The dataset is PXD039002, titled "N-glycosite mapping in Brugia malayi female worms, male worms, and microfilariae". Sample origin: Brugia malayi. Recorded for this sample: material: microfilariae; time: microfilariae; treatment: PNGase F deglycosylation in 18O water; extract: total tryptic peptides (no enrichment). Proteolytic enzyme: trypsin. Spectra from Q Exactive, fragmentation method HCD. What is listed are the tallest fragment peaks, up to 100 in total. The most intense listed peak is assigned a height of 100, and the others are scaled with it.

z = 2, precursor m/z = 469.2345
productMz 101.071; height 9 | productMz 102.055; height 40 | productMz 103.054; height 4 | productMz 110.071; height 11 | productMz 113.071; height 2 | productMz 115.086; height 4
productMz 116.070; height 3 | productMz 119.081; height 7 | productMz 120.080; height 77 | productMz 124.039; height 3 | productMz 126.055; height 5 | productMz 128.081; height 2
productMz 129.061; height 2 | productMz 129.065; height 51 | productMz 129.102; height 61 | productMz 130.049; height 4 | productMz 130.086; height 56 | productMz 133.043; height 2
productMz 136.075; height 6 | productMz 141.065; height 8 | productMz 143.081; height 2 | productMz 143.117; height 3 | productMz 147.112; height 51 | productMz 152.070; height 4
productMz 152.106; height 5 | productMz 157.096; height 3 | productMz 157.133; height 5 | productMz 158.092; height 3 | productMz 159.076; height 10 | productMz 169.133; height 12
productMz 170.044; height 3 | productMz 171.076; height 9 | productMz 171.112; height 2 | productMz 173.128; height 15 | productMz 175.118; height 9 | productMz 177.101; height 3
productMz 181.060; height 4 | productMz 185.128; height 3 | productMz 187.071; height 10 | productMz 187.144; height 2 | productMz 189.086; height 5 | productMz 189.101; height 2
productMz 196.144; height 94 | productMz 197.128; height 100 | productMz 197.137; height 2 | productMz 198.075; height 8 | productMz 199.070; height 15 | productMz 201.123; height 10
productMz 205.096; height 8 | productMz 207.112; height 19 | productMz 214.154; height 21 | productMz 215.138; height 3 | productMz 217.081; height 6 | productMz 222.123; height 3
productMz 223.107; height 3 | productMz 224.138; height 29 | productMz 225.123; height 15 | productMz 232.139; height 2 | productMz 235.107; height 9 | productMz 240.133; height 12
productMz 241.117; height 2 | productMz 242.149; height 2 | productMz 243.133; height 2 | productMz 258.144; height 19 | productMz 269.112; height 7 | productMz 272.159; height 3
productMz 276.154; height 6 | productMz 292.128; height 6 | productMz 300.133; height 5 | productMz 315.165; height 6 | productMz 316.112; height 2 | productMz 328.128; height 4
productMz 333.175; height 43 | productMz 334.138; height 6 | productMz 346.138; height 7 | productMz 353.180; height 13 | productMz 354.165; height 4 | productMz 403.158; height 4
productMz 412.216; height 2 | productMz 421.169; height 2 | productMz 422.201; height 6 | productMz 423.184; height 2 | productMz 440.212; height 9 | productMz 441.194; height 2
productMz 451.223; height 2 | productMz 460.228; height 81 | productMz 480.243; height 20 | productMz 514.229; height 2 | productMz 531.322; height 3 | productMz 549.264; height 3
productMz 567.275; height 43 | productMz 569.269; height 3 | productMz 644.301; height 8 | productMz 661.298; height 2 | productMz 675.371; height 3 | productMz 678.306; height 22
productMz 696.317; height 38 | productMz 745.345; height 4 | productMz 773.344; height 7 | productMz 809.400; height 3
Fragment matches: 147.112 [y1], 276.154 [y2], 333.175 [y3], 480.243 [y4], 567.275 [y5], 696.317 [y6], 809.400 [y7], 242.149 [b2], 129.102 [y1-H2O], 130.086 [y1-NH3], 258.144 [y2-H2O], 315.165 [y3-H2O], 549.264 [y5-H2O], 678.306 [y6-H2O], 224.138 [b2-H2O], 225.123 [b2-NH3], 353.180 [b3-H2O], 354.165 [b3-NH3], 440.212 [b4-H2O], 441.194 [b4-NH3], 644.301 [b6-H2O], 773.344 [b7-H2O], 101.071 [a1], 214.154 [a2], 460.228 [prec-H2O(2+)], 159.076 [int GE-CO], 177.101 [int FG-CO], 187.071 [int GE], 189.086 [int ES-CO], 199.070 [int ES-H2O], 205.096 [int FG], 207.112 [int SF-CO], 215.138 [int IE-CO], 217.081 [int ES], 235.107 [int SF], 243.133 [int IE], 292.128 [int SFG], 334.138 [int FGE], 421.169 [int ESFG], 102.055 [imm. E], 120.080 [imm. F]
Ranking: {"QIESFGEK": 0.99}
Modified residues: none
Chemical formula: C41H64N10O15
Calculated monoisotopic mass: 936.4553 Da
Mass error: -0.9 ppm
Backbone bonds with an ion: 7 of 7
Observed mass: 936.454 Da
Stretches of unproven order: none